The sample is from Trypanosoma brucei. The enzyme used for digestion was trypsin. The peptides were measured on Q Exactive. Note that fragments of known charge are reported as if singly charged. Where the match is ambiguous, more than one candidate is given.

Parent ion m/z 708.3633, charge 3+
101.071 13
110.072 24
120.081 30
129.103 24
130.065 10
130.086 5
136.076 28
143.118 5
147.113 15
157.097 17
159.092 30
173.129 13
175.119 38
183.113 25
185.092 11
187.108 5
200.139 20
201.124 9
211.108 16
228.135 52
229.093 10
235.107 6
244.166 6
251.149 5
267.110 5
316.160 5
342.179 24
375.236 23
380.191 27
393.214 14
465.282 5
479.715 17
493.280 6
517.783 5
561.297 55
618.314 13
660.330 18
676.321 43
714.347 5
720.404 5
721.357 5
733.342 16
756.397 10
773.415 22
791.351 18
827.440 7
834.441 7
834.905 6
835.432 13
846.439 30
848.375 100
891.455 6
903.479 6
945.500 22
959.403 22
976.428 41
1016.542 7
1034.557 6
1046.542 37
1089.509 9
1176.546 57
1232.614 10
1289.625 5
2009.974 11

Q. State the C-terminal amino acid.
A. Arginine, i.e. R.

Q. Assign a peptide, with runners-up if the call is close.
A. LNNILEHISIQGN[Deamidated]DGETVR
Conf.: 99%

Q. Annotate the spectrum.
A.
* 101.071 = Imm-Q
* 110.072 = Imm-H
* 173.129 = int IS-CO
* 175.119 = y1
* 183.113 = int IS-H2O
* 200.139 = a2
* 201.124 = int IS
* 211.108 = b2-NH3
* 228.135 = b2
* 229.093 = int NN
* 251.149 = int HI
* 267.110 = int EH
* 342.179 = b3
* 375.236 = y3
* 380.191 = int LEH
* 479.715 = y9-H2O++
* 517.783 = b9++
* 561.297 = y5
* 676.321 = y6
* 791.351 = y7
* 834.441 = b7
* 834.905 = y15++
* 848.375 = y8
* 891.455 = y16++
* 959.403 = y9-NH3
* 976.428 = y9
* 1016.542 = b9-H2O
* 1034.557 = b9
* 1089.509 = y10
* 1176.546 = y11
* 1289.625 = y12
* 2009.974 = y18

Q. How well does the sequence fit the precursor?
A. Compared with the calculated m/z (708.3624), the error amounts to +1.2 ppm.